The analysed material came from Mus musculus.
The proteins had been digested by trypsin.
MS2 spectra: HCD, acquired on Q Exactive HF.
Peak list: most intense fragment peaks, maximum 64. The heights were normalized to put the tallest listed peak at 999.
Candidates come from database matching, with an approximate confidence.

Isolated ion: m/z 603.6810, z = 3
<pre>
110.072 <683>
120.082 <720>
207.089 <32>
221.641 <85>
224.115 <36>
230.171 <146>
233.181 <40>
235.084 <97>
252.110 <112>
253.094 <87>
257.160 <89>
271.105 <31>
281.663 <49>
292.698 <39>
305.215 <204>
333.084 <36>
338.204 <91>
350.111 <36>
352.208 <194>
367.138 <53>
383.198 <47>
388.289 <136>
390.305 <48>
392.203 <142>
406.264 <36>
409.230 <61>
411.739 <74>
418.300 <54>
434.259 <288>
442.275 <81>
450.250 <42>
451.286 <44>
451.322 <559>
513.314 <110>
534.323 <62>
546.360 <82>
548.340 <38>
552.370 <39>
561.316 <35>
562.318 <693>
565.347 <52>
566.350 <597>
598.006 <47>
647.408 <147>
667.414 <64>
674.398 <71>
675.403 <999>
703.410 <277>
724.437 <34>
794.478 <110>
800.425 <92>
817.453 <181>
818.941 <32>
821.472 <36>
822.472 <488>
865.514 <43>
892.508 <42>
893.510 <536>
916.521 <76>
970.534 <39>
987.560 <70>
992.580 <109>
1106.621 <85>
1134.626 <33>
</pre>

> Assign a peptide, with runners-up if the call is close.
1. [TMTpro]-EQLFAVNHDK[TMTpro] (secure, 99%)

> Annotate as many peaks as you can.
b3 at 675.403 | Imm-F at 120.082 | b2 at 562.318 | Imm-H at 110.072 | y2 at 566.350 | y1 at 451.322 | b5 at 893.510 | b4 at 822.472 | b1 at 434.259 | y3 at 703.410 | intact tag at 305.215 | y3++ at 352.208 | y4 at 817.453 | a3 at 647.408 | int NH at 252.110 | a4 at 794.478 | b6 at 992.580 | y4-NH3 at 800.425 | int HD at 253.094 | b7 at 1106.621 | y5 at 916.521 | y6 at 987.560 | a2 at 534.323 | y4++ at 409.230 | int NHD at 367.138 | p-NH3+++ at 598.006 | a5 at 865.514 | y5-NH3++ at 450.250 | y6-NH3 at 970.534 | y2-H2O at 548.340 | int NH-CO at 224.115 | a1 at 406.264 | y7 at 1134.626

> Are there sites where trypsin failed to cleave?
None present.

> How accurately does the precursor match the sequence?
With a calculated m/z of 603.6765, the error comes to +7.4 ppm.